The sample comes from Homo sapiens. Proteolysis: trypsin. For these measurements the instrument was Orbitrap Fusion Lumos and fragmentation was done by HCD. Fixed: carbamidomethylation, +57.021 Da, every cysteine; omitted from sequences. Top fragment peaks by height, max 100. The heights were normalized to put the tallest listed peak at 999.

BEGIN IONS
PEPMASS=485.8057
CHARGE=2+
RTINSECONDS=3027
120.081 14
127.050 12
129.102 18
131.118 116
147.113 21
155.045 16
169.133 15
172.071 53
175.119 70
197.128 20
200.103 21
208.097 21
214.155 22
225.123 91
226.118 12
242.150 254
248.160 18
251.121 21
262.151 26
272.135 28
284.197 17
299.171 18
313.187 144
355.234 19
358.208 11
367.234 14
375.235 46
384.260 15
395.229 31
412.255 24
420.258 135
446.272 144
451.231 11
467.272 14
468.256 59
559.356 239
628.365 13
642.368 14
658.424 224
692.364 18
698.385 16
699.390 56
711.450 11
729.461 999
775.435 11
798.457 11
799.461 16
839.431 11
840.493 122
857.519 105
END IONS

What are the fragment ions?
* 175.119 = y1 +R
* 262.151 = y2 +S
* 375.235 = y3 +L
* 446.272 = y4 +A
* 559.356 = y5 +L
* 658.424 = y6 +V
* 729.461 = y7 +A
* 857.519 = y8 +Q
* 242.150 = b2 +IQ
* 313.187 = b3 +A
* 412.255 = b4 +V
* 358.208 = y3-NH3
* 711.450 = y7-H2O
* 840.493 = y8-NH3
* 420.258 = y8-H2O++
* 225.123 = b2-NH3
* 395.229 = b4-NH3
* 214.155 = a2
* 384.260 = a4
* 200.103 = internal QA
* 284.197 = internal AVL
* 299.171 = internal QAV
* 355.234 = internal AVLA

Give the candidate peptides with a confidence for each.
IQAVLALSR
Match probability: 99%

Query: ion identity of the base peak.
Ion y7 is the peak at m/z 729.461: the last 7 residues (AVLALSR), charge 1+.